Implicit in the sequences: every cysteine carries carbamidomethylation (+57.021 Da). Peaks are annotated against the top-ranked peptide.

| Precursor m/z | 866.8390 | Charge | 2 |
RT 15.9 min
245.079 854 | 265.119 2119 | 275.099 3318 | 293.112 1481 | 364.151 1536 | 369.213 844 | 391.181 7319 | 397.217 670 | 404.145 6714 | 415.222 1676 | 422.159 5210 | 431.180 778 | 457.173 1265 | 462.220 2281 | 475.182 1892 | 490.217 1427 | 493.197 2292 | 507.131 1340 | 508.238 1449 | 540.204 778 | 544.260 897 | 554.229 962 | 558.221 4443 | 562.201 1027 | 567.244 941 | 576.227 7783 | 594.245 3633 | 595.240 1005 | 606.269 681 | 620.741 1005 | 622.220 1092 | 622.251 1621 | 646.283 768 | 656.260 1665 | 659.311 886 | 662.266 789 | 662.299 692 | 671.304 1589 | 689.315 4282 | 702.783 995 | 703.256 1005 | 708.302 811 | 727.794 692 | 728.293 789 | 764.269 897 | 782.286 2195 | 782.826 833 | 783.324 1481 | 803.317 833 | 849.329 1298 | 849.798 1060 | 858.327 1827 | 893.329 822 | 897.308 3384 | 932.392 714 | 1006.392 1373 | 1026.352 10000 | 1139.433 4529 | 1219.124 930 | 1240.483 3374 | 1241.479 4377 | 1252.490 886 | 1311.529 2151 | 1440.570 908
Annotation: 391.181 -> y3 +KED; 462.220 -> y4 +A; 622.251 -> y5 +C; 782.286 -> y6 +C; 897.308 -> y7 +D; 1026.352 -> y8 +E; 1139.433 -> y9 +L; 1240.483 -> y10 +T; 620.741 -> y10^2; 1311.529 -> y11 +A; 656.260 -> y11^2; 1440.570 -> y12 +E; 293.112 -> b2 +EY; 422.159 -> b3 +E; 493.197 -> b4 +A; 594.245 -> b5 +T; 245.079 -> y2-H2O; 764.269 -> y6-H2O; 275.099 -> b2-H2O; 404.145 -> b3-H2O; 475.182 -> b4-H2O; 576.227 -> b5-H2O; 689.315 -> b6-H2O; 265.119 -> a2; 858.327 -> precursor-NH3^2; 364.151 -> internal YEA; 415.222 -> internal EATL; 507.131 -> internal DCCA; 1241.479 -> y10 13C
Putative peptide: EYEATLEDCCAKED
Certainty: very high
Chemical formula: C69H105N17O31S2; Theoretical neutral mass: 1731.6604 Da; Precursor neutral mass: 1731.663 Da; Termini: one end was not made by the enzyme; Residues the ladder does not order: E1-Y2, K12-D14

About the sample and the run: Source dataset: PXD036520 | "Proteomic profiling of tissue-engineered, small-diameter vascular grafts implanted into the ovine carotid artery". The sample was obtained from Ovis aries. Enzymatic digestion was performed using trypsin. Spectrometer: timsTOF Pro.